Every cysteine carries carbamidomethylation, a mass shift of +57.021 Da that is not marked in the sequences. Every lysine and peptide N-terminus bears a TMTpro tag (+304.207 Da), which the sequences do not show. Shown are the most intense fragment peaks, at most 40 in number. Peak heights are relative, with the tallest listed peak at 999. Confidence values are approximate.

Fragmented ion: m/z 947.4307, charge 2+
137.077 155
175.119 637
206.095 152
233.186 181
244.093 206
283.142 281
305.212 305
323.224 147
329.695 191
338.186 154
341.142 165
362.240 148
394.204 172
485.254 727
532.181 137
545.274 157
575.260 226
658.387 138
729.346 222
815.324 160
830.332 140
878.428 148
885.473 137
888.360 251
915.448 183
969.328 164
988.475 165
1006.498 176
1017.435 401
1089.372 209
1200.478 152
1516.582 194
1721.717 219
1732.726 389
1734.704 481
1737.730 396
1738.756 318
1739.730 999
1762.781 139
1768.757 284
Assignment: GLNCEQCQDFYR
Estimated confidence: confident, 99%
Chemical formula: C73[13C]7H121N21[15N]2O26S2 | Calculated monoisotopic mass: 1892.8470 Da | Intensity explained: 25% | Backbone bonds with an ion: 6 of 11 | Protein match: Laminin subunit beta-2 (LAMB2, P55268) | Organism: Homo sapiens | Measured neutral mass: 1892.847 Da | Residues the ladder does not order: L2-E5, C7-D9
Annotation: 175.119 -> y_1, 338.186 -> y_2, 485.254 -> y_3, 888.360 -> y_6, 362.240 -> b_1, 878.428 -> b_5, 1006.498 -> b_6, 988.475 -> b_6-H2O, 532.181 -> internal NCEQ

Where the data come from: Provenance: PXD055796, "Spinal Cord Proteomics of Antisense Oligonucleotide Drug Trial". The biological material was derived from Homo sapiens. Experimental condition: run type: fraction series; material: spinal cord tissue; extract: high-pH reversed-phase peptide fraction; fraction: 55. Digest: trypsin. MS/MS on Orbitrap Astral, fragmentation by HCD.